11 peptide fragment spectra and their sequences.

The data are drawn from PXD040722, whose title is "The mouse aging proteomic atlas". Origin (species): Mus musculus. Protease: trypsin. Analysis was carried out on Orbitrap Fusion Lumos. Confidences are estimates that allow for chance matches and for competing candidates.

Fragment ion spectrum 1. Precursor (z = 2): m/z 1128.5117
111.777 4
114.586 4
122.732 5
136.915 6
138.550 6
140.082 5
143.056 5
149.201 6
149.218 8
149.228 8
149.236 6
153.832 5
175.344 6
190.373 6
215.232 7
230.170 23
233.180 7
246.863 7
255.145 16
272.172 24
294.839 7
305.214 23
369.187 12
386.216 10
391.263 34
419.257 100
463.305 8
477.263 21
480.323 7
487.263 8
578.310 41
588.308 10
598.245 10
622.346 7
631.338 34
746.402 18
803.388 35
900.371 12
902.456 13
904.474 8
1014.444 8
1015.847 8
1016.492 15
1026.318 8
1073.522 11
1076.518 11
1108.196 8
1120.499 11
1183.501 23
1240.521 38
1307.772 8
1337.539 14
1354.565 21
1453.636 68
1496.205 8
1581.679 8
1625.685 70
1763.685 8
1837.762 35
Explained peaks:
* 272.172 = y2
* 386.216 = y3
* 487.263 = y4
* 588.308 = y5
* 900.371 = y7
* 1183.501 = y9
* 1240.521 = y10
* 1354.565 = y11
* 1453.636 = y12
* 1625.685 = y14
* 1837.762 = y16
* 419.257 = b1
* 631.338 = b3
* 803.388 = b5
* 902.456 = b6
* 1016.492 = b7
* 1073.522 = b8
* 255.145 = y2-NH3
* 369.187 = y3-NH3
* 1337.539 = y11-NH3
* 391.263 = a1
* 598.245 = internal PDGDVN
* 305.214 = cleaved tag
What it could be:
- [+304.2071]-NPDGDVNGPWC[+45.9877]YTTNPR	90%
Protein's organism: Mus musculus

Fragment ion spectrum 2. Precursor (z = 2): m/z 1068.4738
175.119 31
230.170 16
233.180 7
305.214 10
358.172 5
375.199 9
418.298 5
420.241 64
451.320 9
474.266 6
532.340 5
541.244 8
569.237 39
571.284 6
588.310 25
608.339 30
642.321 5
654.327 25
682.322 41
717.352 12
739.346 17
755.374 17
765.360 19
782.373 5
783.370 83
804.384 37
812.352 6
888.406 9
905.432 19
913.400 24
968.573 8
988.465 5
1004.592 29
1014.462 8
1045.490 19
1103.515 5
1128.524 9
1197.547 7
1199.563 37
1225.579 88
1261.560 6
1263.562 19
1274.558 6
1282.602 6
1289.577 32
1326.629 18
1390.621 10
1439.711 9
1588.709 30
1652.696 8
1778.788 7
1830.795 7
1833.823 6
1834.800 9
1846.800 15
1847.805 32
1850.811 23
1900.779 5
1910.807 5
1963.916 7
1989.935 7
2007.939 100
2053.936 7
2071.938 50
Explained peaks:
* 175.119 = y1
* 375.199 = y3
* 474.266 = y4
* 588.310 = y5
* 717.352 = y6
* 804.384 = y7
* 905.432 = y8
* 420.241 = b1
* 569.237 = b2
* 682.322 = b3
* 783.370 = b4
* 358.172 = y3-NH3
* 571.284 = y5-NH3
* 888.406 = y8-NH3
* 988.465 = y9-CH4SO
* 1045.490 = y10-CH4SO
* 1289.577 = y12-CH4SO
* 1390.621 = y13-CH4SO
* 1652.696 = y15-CH4SO
* 765.360 = b4-H2O
* 541.244 = a2
* 654.327 = a3
* 755.374 = a4
* 305.214 = cleaved tag
What it could be:
- [+304.2071]-DC[+45.9877]LTPM[+15.9949]GM[+15.9949]TSENVAER	90%
Protein's organism: Mus musculus

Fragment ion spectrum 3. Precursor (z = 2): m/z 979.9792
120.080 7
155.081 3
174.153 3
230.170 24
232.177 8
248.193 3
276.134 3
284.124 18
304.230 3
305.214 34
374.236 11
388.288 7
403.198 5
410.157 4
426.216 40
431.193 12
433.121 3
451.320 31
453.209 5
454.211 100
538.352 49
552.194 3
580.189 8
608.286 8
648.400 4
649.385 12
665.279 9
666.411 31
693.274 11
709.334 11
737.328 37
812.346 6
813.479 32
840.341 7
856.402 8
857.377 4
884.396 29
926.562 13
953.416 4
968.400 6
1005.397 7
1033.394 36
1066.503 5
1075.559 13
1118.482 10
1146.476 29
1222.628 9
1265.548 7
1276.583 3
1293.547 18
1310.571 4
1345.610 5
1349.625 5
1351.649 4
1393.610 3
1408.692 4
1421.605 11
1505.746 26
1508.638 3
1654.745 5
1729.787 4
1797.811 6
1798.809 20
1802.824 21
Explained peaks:
* 451.320 = y1
* 538.352 = y2
* 666.411 = y3
* 813.479 = y4
* 926.562 = y5
* 1075.559 = y6
* 1222.628 = y7
* 1408.692 = y9
* 1505.746 = y10
* 454.211 = b1
* 608.286 = b3
* 737.328 = b4
* 884.396 = b5
* 1033.394 = b6
* 1146.476 = b7
* 1293.547 = b8
* 1421.605 = b9
* 1508.638 = b10
* 648.400 = y3-H2O
* 649.385 = y3-NH3
* 426.216 = a1
* 709.334 = a4
* 856.402 = a5
* 1005.397 = a6
* 1118.482 = a7
* 1265.548 = a8
* 1393.610 = a9
* 155.081 = internal PG
* 276.134 = internal FQ
* 284.124 = internal PGE
* 410.157 = internal FC[+45.9877]L
* 431.193 = internal PGEF
* 580.189 = internal PGEFC[+45.9877]
* 693.274 = internal PGEFC[+45.9877]L
* 120.080 = Imm-F
* 305.214 = cleaved tag
What it could be:
- [+304.2071]-C[+45.9877]PGEFC[+45.9877]LFQSK[+304.2071]	90%
Protein's organism: Mus musculus

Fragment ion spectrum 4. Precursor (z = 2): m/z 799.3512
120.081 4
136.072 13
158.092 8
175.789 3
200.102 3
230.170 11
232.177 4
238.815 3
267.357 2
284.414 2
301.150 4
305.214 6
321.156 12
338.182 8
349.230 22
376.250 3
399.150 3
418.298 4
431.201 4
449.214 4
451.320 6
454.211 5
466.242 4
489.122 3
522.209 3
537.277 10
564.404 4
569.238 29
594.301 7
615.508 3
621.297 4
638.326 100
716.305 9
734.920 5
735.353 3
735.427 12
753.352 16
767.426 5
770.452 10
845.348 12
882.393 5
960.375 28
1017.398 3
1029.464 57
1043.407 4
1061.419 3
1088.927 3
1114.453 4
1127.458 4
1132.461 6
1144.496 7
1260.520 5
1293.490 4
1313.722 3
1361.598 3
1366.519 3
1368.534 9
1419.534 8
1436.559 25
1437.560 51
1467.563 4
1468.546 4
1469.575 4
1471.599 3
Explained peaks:
* 338.182 = y2
* 466.242 = y3
* 537.277 = y4
* 638.326 = y5
* 753.352 = y6
* 882.393 = y7
* 1029.464 = y8
* 1144.496 = y9
* 454.211 = b1
* 569.238 = b2
* 716.305 = b3
* 845.348 = b4
* 960.375 = b5
* 1061.419 = b6
* 1132.461 = b7
* 1260.520 = b8
* 158.092 = y1-NH3
* 321.156 = y2-NH3
* 449.214 = y3-NH3
* 621.297 = y5-NH3
* 1127.458 = y9-NH3
* 1043.407 = b6-H2O
* 1114.453 = b7-H2O
* 200.102 = internal AQ
* 301.150 = internal TAQ
* 120.081 = Imm-F
* 305.214 = cleaved tag
What it could be:
- [+304.2071]-C[+45.9877]DFEDTAQYR	90%
Protein's organism: Mus musculus

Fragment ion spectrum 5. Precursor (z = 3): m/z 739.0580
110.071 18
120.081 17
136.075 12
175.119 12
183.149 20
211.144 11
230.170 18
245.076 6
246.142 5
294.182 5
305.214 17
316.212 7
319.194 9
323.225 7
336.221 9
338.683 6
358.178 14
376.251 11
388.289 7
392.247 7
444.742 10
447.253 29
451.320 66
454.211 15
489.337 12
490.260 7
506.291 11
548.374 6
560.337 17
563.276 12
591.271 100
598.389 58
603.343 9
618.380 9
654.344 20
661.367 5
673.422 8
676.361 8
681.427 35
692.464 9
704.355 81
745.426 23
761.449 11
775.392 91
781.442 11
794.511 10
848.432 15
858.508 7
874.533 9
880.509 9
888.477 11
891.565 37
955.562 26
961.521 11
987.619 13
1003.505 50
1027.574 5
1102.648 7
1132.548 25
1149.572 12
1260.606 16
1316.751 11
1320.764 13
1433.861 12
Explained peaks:
* 451.320 = y1
* 598.389 = y2
* 745.426 = y3
* 858.508 = y4
* 955.562 = y5
* 454.211 = b1
* 591.271 = b2
* 704.355 = b3
* 775.392 = b4
* 888.477 = b5
* 444.742 = b5++
* 1003.505 = b6
* 1132.548 = b7
* 1260.606 = b8
* 681.427 = y3-CH4SO
* 794.511 = y4-CH4SO
* 891.565 = y5-CH4SO
* 563.276 = a2
* 676.361 = a3
* 183.149 = internal PL-CO
* 211.144 = internal PL
* 245.076 = internal DE
* 358.178 = internal PLM[+15.9949]
* 110.071 = Imm-H
* 120.081 = Imm-F
* 305.214 = cleaved tag
What it could be:
- [+304.2071]-C[+45.9877]HLAIDEQPLM[+15.9949]FK[+304.2071]	90%
Protein's organism: Mus musculus

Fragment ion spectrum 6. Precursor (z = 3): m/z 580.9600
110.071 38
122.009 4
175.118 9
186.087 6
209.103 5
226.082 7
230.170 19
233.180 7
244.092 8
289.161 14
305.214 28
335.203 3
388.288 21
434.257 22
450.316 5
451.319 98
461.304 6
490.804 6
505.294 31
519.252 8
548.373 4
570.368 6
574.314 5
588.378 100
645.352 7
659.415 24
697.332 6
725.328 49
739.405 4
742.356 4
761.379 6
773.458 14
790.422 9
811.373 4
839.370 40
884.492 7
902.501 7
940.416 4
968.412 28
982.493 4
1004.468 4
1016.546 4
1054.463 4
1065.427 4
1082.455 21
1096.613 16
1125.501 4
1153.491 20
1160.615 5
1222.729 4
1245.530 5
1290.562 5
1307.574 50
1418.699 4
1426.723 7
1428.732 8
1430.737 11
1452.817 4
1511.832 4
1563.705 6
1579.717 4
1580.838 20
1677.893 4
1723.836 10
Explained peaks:
* 451.319 = y1
* 588.378 = y2
* 659.415 = y3
* 773.458 = y4
* 902.501 = y5
* 1016.546 = y6
* 434.257 = b1
* 505.294 = b2
* 725.328 = b4
* 839.370 = b5
* 968.412 = b6
* 1082.455 = b7
* 1153.491 = b8
* 1290.562 = b9
* 570.368 = y2-H2O
* 884.492 = y5-H2O
* 1065.427 = b7-NH3
* 697.332 = a4
* 811.373 = a5
* 940.416 = a6
* 1054.463 = a7
* 1125.501 = a8
* 186.087 = internal AN
* 209.103 = internal AH
* 226.082 = internal NE-H2O
* 244.092 = internal NE
* 110.071 = Imm-H
* 305.214 = cleaved tag
What it could be:
- [+304.2071]-EAC[+45.9877]ANENAHK[+304.2071]	90%
Protein's organism: Mus musculus

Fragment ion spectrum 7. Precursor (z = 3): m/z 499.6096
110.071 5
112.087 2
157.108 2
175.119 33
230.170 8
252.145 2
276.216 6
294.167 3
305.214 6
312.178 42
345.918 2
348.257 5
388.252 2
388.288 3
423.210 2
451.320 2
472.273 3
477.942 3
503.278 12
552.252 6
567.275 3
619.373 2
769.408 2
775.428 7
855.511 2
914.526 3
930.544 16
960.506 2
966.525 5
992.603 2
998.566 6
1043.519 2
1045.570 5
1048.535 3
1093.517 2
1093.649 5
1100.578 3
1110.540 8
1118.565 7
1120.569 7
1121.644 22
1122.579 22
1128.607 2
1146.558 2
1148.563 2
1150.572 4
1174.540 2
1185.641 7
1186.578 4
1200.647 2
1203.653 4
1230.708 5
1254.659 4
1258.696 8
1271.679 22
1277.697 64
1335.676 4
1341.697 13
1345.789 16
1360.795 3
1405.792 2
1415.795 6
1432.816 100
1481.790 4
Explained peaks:
* 175.119 = y1
* 312.178 = y2
* 930.544 = y5
* 1045.570 = y6
* 567.275 = b2
* 1185.641 = b5
* 157.108 = y1-H2O
* 294.167 = y2-H2O
* 423.210 = y3-H2O
* 503.278 = b2-CH4SO
* 992.603 = b4-CH4SO
* 1121.644 = b5-CH4SO
* 1258.696 = b6-CH4SO
* 619.373 = internal K(+304.21)GE
* 110.071 = Imm-H
* 112.087 = Imm-R-NH3
* 305.214 = cleaved tag
What it could be:
- (+304.21)-M(+15.99)DK(+304.21)GEHR	95%
Protein's organism: Mus musculus
Residues the ladder does not order: K3-E5

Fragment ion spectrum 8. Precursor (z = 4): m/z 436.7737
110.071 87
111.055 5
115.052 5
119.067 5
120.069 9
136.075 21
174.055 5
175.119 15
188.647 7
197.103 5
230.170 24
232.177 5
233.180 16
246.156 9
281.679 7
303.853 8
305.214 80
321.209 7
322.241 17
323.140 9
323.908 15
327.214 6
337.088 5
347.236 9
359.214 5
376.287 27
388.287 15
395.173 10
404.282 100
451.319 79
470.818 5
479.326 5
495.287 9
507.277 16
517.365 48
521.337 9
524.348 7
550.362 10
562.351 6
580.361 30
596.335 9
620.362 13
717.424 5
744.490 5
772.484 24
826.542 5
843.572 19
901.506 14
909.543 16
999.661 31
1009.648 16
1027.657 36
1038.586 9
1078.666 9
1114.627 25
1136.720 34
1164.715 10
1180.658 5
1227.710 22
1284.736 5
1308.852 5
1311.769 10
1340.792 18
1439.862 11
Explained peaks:
* 451.319 = y1
* 580.361 = y2
* 717.424 = y3
* 359.214 = y3++
* 901.506 = y5
* 1114.627 = y7
* 1227.710 = y8
* 1340.792 = y9
* 404.282 = b1
* 517.365 = b2
* 843.572 = b5
* 470.818 = b6++
* 1027.657 = b7
* 1164.715 = b8
* 562.351 = y2-H2O
* 281.679 = y2-H2O++
* 826.542 = b5-NH3
* 1009.648 = b7-H2O
* 376.287 = a1
* 999.661 = a7
* 1136.720 = a8
* 327.214 = internal LGR
* 110.071 = Imm-H
* 305.214 = cleaved tag
What it could be:
- (+304.21)-VLLGRPSHEK(+304.21)	99%
Protein's organism: Mus musculus
Residues the ladder does not order: G4-R5

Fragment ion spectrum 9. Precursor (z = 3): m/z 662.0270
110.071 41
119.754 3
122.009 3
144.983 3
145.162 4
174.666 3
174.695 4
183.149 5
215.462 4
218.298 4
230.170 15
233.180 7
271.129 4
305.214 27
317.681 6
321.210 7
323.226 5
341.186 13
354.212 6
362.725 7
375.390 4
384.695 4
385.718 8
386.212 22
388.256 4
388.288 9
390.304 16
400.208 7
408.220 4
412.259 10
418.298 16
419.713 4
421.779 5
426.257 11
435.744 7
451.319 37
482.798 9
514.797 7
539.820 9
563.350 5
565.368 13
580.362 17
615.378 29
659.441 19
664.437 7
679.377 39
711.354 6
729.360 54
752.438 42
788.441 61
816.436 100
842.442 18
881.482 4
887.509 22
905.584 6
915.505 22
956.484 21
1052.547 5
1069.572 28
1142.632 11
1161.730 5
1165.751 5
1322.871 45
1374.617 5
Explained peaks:
* 451.319 = y1
* 580.362 = y2
* 729.360 = y3
* 842.442 = y4
* 956.484 = y5
* 1069.572 = y6
* 679.377 = b3
* 816.436 = b4
* 915.505 = b5
* 514.797 = b6++
* 1142.632 = b7
* 711.354 = y3-H2O
* 1052.547 = y6-NH3
* 615.378 = b3-CH4SO
* 752.438 = b4-CH4SO
* 400.208 = b4-NH3++
* 788.441 = a4
* 887.509 = a5
* 110.071 = Imm-H
* 305.214 = cleaved tag
What it could be:
- [+304.2071]-M[+15.9949]LNHVLNIC[+45.9877]EK[+304.2071]	90%
Protein's organism: Mus musculus

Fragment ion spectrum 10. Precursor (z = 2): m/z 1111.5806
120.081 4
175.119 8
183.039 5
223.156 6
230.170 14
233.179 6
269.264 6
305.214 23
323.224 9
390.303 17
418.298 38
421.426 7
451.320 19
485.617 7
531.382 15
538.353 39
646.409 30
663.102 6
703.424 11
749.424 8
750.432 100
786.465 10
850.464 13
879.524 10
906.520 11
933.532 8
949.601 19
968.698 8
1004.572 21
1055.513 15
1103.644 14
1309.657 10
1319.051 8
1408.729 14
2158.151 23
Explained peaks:
* 451.320 = y1
* 538.353 = y2
* 750.432 = y4
* 906.520 = y6
* 1055.513 = y7
* 418.298 = b1
* 531.382 = b2
* 646.409 = b3
* 703.424 = b4
* 850.464 = b5
* 786.465 = b5-CH4SO
* 933.532 = b6-CH4SO
* 1004.572 = b7-CH4SO
* 1103.644 = b8-CH4SO
* 1309.657 = b10-CH4SO
* 1408.729 = b11-CH4SO
* 390.303 = a1
* 120.081 = Imm-F
* 305.214 = cleaved tag
What it could be:
- [+304.2071]-ILDGM[+15.9949]FAVC[+45.9877]GVPDSK[+304.2071]	90%
Protein's organism: Mus musculus

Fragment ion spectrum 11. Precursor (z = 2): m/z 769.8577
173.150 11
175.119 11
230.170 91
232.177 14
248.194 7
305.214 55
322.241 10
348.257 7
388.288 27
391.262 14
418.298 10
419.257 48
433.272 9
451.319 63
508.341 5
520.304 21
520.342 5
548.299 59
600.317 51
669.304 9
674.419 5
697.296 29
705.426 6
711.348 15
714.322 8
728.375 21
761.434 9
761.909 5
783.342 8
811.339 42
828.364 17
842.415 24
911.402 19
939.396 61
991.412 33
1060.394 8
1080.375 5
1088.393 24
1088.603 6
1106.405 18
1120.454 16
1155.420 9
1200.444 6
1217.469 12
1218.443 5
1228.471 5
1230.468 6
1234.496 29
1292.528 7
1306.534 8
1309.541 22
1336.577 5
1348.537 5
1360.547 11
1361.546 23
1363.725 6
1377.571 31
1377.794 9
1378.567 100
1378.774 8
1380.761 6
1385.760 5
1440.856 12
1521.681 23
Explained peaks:
* 451.319 = y1
* 600.317 = y2
* 728.375 = y3
* 842.415 = y4
* 991.412 = y5
* 1120.454 = y6
* 419.257 = b1
* 548.299 = b2
* 697.296 = b3
* 811.339 = b4
* 939.396 = b5
* 1088.393 = b6
* 711.348 = y3-NH3
* 391.262 = a1
* 520.304 = a2
* 669.304 = a3
* 783.342 = a4
* 911.402 = a5
* 1060.394 = a6
* 305.214 = cleaved tag
What it could be:
- [+304.2071]-NEC[+45.9877]NQC[+45.9877]K[+304.2071]	90%